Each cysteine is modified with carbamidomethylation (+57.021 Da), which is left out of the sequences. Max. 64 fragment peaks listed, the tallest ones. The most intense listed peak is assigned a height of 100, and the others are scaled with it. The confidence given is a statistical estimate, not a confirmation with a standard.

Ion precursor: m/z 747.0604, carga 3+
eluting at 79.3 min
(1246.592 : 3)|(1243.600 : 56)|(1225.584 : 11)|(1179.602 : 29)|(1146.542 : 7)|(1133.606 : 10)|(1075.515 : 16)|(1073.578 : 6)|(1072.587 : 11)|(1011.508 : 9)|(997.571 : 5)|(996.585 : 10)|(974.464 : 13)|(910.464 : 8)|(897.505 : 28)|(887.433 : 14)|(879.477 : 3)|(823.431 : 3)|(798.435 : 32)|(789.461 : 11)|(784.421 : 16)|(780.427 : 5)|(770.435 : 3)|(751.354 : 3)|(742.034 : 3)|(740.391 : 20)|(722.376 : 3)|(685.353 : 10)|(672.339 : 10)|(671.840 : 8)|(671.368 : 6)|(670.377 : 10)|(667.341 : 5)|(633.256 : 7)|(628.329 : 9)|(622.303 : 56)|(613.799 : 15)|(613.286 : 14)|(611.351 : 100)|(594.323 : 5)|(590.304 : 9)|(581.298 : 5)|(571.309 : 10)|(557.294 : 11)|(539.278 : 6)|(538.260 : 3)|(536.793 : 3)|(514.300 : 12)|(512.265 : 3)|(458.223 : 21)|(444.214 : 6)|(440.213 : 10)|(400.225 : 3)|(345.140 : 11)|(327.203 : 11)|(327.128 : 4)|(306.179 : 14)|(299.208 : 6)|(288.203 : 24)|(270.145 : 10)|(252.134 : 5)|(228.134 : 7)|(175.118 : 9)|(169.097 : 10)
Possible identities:
1. ISGAEIVAGVVPATSM(+15.99)EPPELR (99%)
Monoisotopic mass: 2238.1566 Da
Share of listed intensity explained: 80%
Protein's organism: Homo sapiens
Observed mass: 2238.159 Da
Ions assigned:
175.118	y1
288.203	y2
514.300	y4
611.351	y5
306.179	y5^2
740.391	y6
887.433	y7
444.214	y7^2
974.464	y8
1075.515	y9
538.260	y9^2
1146.542	y10
1243.600	y11
622.303	y11^2
671.840	y12^2
458.223	b5
571.309	b6
670.377	b7
798.435	b9
897.505	b10
996.585	b11
400.225	y3-NH3
594.323	y5-NH3
722.376	y6-H2O
823.431	y7-CH4SO
910.464	y8-CH4SO
1179.602	y11-CH4SO
1225.584	y11-H2O
590.304	y11-CH4SO^2
613.799	y11-NH3^2
1011.508	y20-NH3^2
440.213	b5-H2O
780.427	b9-H2O
169.097	int PA
228.134	int VAG
252.134	int PAT-H2O
270.145	int PAT
327.203	int VAGV
345.140	int SGAE
633.256	int PATSM(+15.99)E
672.339	y12^2 iso1

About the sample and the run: The sample originates from Homo sapiens. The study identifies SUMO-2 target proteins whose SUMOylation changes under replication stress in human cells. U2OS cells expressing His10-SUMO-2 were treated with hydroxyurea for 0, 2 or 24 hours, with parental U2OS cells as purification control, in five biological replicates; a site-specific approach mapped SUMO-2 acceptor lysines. Method used for fragmentation: HCD.